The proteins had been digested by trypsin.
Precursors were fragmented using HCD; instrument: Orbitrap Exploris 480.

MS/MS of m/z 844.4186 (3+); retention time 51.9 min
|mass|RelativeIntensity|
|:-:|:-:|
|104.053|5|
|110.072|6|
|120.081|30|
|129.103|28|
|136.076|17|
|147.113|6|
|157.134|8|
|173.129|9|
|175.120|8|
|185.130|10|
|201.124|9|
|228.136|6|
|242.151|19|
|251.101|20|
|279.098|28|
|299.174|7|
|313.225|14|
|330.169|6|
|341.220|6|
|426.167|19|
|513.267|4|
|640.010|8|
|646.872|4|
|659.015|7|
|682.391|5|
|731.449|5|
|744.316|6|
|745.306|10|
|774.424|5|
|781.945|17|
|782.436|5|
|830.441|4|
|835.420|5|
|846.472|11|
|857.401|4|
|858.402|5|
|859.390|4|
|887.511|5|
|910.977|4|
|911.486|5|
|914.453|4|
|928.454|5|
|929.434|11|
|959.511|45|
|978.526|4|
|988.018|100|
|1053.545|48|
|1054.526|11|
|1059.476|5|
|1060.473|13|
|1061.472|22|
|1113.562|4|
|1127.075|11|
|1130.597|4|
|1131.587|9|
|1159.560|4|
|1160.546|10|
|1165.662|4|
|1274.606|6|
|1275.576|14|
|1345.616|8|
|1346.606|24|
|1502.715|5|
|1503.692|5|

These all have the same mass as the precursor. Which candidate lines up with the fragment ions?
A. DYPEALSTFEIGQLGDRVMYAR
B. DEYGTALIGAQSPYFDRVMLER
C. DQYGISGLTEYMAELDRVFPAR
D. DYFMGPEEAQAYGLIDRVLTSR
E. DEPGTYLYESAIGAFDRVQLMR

Candidate D. Matching the b and y ions to the spectrum gives 3 for A, 1 for B, 1 for C, 13 for D and 1 for E.

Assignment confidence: very strong, 99%
Assigned peaks: {"Imm-M": 104.05, "Imm-F": 120.08, "Imm-Y": 136.08, "y1": 175.12, "a2": 251.10, "b2": 279.10, "b3": 426.17, "y11^2+": 646.87, "y12^2+": 682.39, "y6": 731.45, "y14^2+": 781.95, "y7": 846.47, "y16^2+": 910.98, "y16^2+ isotope": 911.49, "y17^2+": 959.51, "y18^2+": 988.02, "y19^2+": 1053.55, "y20^2+": 1127.08}